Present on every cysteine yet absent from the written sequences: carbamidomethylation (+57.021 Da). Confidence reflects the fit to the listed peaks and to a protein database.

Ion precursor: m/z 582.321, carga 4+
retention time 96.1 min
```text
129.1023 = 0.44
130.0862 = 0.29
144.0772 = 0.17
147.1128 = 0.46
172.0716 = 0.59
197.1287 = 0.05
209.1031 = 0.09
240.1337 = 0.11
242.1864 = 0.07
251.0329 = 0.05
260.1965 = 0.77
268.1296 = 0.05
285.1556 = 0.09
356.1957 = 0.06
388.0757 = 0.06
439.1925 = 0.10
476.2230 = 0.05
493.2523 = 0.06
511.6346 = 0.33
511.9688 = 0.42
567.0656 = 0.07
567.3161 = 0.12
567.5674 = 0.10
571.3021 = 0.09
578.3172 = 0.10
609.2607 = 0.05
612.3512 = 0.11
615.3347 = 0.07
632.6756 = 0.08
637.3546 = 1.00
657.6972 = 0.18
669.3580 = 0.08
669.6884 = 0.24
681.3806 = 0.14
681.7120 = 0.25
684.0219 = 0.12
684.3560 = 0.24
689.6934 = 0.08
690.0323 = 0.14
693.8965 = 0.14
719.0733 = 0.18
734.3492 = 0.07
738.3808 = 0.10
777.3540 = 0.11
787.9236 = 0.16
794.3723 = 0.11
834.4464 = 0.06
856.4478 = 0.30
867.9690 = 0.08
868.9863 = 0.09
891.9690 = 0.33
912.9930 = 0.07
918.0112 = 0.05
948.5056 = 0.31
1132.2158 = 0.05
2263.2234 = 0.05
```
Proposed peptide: [Carbamyl]-QIAHVSDVRQAIRYAVTDLK (40%); alternatively something else (60%)
Measured neutral mass: 2325.255 Da
Assignments:
  147.11 y1
  260.20 y2
  511.63 y13³⁺
  867.97 y15²⁺
  657.70 y17³⁺
  719.07 y19³⁺
  172.07 b1
  285.16 b2
  356.20 b3
  493.25 b4
  794.37 b7
  689.69 b18³⁺
  129.10 y1-H2O
  130.09 y1-NH3
  242.19 y2-H2O
  948.51 y8-NH3
  268.13 b2-NH3
  476.22 b4-NH3
  777.35 b7-NH3
  144.08 a1
  209.10 int AH
  439.19 int HVSD
  511.97 y13³⁺+i
  690.03 b18³⁺+i

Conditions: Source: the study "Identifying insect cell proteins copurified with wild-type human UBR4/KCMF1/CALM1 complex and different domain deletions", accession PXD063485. Sample species: Trichoplusia ni. Protein cleavage by trypsin. Spectra from Orbitrap Exploris 480, fragmentation method HCD.